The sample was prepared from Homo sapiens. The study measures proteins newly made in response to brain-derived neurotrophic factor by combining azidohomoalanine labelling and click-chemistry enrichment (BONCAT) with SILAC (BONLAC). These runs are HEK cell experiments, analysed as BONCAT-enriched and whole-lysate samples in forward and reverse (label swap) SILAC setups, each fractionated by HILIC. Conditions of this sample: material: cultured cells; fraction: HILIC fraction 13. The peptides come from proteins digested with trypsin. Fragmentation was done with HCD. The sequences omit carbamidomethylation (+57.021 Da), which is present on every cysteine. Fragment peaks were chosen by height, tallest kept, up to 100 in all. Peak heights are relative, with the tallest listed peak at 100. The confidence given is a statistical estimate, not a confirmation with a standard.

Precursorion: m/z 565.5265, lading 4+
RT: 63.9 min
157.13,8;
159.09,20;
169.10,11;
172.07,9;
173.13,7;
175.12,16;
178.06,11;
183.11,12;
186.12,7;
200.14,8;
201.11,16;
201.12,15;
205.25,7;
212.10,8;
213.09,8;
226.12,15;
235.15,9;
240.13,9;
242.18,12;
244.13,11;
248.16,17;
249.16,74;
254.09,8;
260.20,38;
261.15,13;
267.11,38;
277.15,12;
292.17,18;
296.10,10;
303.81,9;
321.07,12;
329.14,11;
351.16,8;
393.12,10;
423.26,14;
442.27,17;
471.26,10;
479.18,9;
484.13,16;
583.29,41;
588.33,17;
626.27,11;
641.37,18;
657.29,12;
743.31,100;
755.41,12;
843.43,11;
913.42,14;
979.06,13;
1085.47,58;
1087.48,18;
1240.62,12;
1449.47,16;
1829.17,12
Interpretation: LYKDNQGNLKGDGLCCYLK (prob. 0.90)
Calculated monoisotopic mass: 2258.0824 Da
Precursor mass error: -2.4 ppm
Explained intensity: 41%
Cleavages seen: 7 of 18
Residues whose order the peaks leave open: L1-Y2, K3-K10, G11-D12, G13-L14, L18-K19
Explained peaks:
242.18	y2-H2O
249.16	a2
260.20	y2
277.15	b2
423.26	y3
484.13	int CCY
583.29	y4
743.31	y5
913.42	y7
1085.47	y9